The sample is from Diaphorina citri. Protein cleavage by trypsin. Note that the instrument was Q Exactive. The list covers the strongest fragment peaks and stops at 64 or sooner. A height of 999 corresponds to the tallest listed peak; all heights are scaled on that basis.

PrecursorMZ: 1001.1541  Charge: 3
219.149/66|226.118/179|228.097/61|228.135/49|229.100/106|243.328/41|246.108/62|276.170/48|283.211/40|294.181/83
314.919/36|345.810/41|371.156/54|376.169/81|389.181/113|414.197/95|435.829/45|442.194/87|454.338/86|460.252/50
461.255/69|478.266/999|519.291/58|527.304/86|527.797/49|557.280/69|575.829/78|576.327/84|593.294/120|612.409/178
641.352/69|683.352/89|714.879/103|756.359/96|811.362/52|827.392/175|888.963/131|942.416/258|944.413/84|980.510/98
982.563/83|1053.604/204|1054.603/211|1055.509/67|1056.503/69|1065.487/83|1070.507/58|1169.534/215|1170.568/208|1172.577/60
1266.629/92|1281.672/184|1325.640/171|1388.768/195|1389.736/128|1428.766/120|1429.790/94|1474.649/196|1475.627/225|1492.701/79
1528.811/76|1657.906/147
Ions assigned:
y(2) +FK	294.181
y(4) +PS	478.266
y(5) +D	593.294
y(6) +Y	756.359
y(7) +A	827.392
y(7)²⁺	414.197
y(8) +D	942.416
y(9) +L	1055.509
y(10) +N	1169.534
y(12) +GV	1325.640
y(13) +C(mmts)	1474.649
b(4)	454.338
b(6) +SA	612.409
b(10)	982.563
b(11) +A	1053.604
b(11)²⁺	527.304
b(12)²⁺ +P	575.829
b(13) +M	1281.672
b(13)²⁺	641.352
b(14) +F	1428.766
b(14)²⁺	714.879
y(2)-H2O	276.170
y(4)-H2O	460.252
int. NL	228.135
int. PM	229.100
int. PSAD	371.156
int. PMF	376.169
int. PSADA	442.194
b(12)²⁺+i	576.327
b(11)+i	1054.603
y(9)+i	1056.503
ID: KVIISAPSADAPMFVC(mmts)GVNLDAYDPSFK - confident, 99%
Formula: C135H209N31O40S3; Mass error: -1.0 ppm; Share of listed intensity explained: 61%; Cleavages seen: 17 of 27; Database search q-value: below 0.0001; From protein: Glyceraldehyde-3-phosphate dehydrogenase (LOC103516640, A0A1S4EKC4); Protein positions: 115-142; Organism: Diaphorina citri; Precursor neutral mass: 3000.440 Da; Order not fixed by the main ion series: K1-I4, S5-A6, P7-D10, G17-V18, P25-S26, F27-K28